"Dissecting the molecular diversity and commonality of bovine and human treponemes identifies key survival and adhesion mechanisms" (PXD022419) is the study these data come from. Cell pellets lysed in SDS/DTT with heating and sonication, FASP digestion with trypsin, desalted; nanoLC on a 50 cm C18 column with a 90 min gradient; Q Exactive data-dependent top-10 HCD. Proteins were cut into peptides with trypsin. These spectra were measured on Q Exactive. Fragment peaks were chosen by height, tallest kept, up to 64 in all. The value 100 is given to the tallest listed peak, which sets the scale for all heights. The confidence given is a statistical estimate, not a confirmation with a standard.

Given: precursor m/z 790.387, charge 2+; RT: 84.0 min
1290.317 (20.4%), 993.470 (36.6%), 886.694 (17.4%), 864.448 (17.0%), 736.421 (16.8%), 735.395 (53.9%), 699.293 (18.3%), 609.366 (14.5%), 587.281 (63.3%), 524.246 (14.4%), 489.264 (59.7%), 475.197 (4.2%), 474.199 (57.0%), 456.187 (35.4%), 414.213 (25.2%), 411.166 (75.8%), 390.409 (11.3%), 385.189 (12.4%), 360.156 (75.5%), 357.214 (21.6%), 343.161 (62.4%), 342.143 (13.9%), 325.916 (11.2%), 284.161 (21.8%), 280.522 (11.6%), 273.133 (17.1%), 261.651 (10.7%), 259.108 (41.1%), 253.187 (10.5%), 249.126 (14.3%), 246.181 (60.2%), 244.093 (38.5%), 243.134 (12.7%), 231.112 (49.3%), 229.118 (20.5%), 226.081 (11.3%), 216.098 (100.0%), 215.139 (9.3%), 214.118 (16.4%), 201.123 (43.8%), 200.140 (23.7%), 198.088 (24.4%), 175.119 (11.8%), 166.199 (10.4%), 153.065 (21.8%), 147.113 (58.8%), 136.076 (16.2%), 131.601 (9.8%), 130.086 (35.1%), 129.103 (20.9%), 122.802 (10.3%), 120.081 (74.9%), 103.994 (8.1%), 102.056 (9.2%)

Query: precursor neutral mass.
(m/z − 1.00728) × 2 = 1578.759 Da.

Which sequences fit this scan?
(pyro)-QFTNLEEFVNEVK
Certainty: 99%
Next best: none close

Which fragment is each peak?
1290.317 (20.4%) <none>, 993.470 (36.6%) <none>, 886.694 (17.4%) <none>, 864.448 (17.0%) <y7>, 736.421 (16.8%) <none>, 735.395 (53.9%) <y6>, 699.293 (18.3%) <b6-NH3>, 609.366 (14.5%) <none>, 587.281 (63.3%) <b5>, 524.246 (14.4%) <none>, 489.264 (59.7%) <y4>, 475.197 (4.2%) <none>, 474.199 (57.0%) <b4>, 456.187 (35.4%) <b4-H2O>, 414.213 (25.2%) <none>, 411.166 (75.8%) <none>, 390.409 (11.3%) <none>, 385.189 (12.4%) <none>, 360.156 (75.5%) <b3>, 357.214 (21.6%) <y3-H2O>, 343.161 (62.4%) <internal VNE>, 342.143 (13.9%) <b3-H2O>, 325.916 (11.2%) <none>, 284.161 (21.8%) <none>, 280.522 (11.6%) <none>, 273.133 (17.1%) <none>, 261.651 (10.7%) <none>, 259.108 (41.1%) <b2>, 253.187 (10.5%) <none>, 249.126 (14.3%) <internal FT>, 246.181 (60.2%) <y2>, 244.093 (38.5%) <internal NE>, 243.134 (12.7%) <internal LE>, 231.112 (49.3%) <a2>, 229.118 (20.5%) <internal EV>, 226.081 (11.3%) <internal NE-H2O>, 216.098 (100.0%) <internal TN>, 215.139 (9.3%) <internal LE-CO>, 214.118 (16.4%) <internal VN>, 201.123 (43.8%) <internal EV-CO>, 200.140 (23.7%) <none>, 198.088 (24.4%) <internal TN-H2O>, 175.119 (11.8%) <none>, 166.199 (10.4%) <none>, 153.065 (21.8%) <none>, 147.113 (58.8%) <y1>, 136.076 (16.2%) <none>, 131.601 (9.8%) <none>, 130.086 (35.1%) <y1-NH3>, 129.103 (20.9%) <y1-H2O>, 122.802 (10.3%) <none>, 120.081 (74.9%) <imm. F>, 103.994 (8.1%) <none>, 102.056 (9.2%) <imm. E>

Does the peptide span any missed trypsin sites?
None present.

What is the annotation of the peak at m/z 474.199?
m/z 474.199 is identified as b4, representing the first 4 residues (QFTN), charge 1+.

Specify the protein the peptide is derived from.
Transcriptional repressor NrdR (nrdR, A0A0B7H174, Treponema phagedenis), residues 135 to 147.